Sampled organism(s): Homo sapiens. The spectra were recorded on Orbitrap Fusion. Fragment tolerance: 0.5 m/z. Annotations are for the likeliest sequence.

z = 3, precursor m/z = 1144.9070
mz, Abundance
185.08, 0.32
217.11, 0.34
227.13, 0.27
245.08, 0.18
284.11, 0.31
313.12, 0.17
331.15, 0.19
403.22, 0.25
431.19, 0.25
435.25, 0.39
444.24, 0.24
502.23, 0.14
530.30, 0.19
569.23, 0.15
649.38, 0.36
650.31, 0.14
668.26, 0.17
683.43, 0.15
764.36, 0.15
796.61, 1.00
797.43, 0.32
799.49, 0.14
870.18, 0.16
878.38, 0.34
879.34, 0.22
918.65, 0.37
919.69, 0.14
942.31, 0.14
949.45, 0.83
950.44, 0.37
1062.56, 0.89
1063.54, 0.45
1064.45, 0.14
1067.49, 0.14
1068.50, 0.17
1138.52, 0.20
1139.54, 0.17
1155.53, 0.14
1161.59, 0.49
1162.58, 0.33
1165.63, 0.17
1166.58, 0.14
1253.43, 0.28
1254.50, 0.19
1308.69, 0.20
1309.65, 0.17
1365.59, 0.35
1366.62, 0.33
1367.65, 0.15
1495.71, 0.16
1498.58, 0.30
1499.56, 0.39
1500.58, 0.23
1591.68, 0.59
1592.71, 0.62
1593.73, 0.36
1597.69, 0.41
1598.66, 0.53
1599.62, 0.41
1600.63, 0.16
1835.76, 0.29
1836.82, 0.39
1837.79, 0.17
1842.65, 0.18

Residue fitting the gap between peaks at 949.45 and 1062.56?
The difference is 113.11, which corresponds to leucine or isoleucine (L/I), residue mass 113.08.

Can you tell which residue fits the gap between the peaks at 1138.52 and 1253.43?
The spacing of 114.91 matches aspartate (D), whose residue mass is 115.03.

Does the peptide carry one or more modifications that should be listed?
Yes; a heavy SILAC label on K29 and a heavy SILAC label on R30.

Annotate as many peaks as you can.
185.08 y1 | 313.12 b3-H2O | 331.15 b3 | 435.25 y3 | 444.24 b4 | 649.38 y5 | 650.31 y5 isotope | 668.26 b6-H2O | 683.43 y12^2+ | 764.36 y6 | 796.61 y14^2+ | 799.49 b14^2+ | 870.18 y15^2+ | 878.38 y7 | 879.34 y7 isotope | 918.65 y16^2+ | 949.45 y8 | 950.44 y8 isotope | 1062.56 y9 | 1063.54 y9 isotope | 1067.49 b9 | 1138.52 b10 | 1139.54 b10 isotope | 1161.59 y10 | 1162.58 y10 isotope | 1253.43 b11 | 1254.50 b11 isotope | 1308.69 y11 | 1309.65 y11 isotope | 1365.59 y12 | 1366.62 y12 isotope | 1495.71 y26^2+ | 1498.58 b13 | 1499.56 b27^2+ | 1591.68 y14 | 1592.71 y14 isotope | 1597.69 b14 | 1835.76 y16 | 1836.82 y16 isotope

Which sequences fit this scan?
TTQLIEMLHADMNVPFPEGFVIANDVDNK[+8.0142]R[+10.0083]
Confidence: 0.99

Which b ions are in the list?
b3, b4, b9, b10, b11, b13, b14 and b27.